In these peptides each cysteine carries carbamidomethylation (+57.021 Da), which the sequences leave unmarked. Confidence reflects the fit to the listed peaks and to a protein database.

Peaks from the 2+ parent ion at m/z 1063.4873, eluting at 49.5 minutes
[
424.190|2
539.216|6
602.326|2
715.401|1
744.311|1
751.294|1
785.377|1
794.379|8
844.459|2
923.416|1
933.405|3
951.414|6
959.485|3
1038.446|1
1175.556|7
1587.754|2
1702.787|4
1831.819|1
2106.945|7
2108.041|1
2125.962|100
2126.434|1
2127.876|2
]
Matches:
#1 FFEDPDSISEDEINEALR (99%)
Modified residues: none; Molecular formula: C92H136N22O36; Precursor mass error: +5.3 ppm; Protein's organism: Chryseobacterium nematophagum; Residues whose order the peaks leave open: P5-D6, S7-I8, N14-R18
Peak identities:
ion	m/z
p	2125.96
y14^2	794.38
y10	1175.56
b8	951.41
b4	539.22
y15	1702.79
b8-18	933.41
y8	959.49
y14	1587.75
y7	844.46
y5	602.33
b3	424.19
y16	1831.82
y6	715.40
b9	1038.45
y14-18^2	785.38
a8	923.42
b6	751.29

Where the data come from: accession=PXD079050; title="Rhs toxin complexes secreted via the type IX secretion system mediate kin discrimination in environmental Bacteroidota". The sample derives from Chryseobacterium nematophagum. Sample conditions: material: culture supernatant (secreted proteins); time: overnight culture; extract: TCA precipitation. The protease here was trypsin. Measured on timsTOF HT.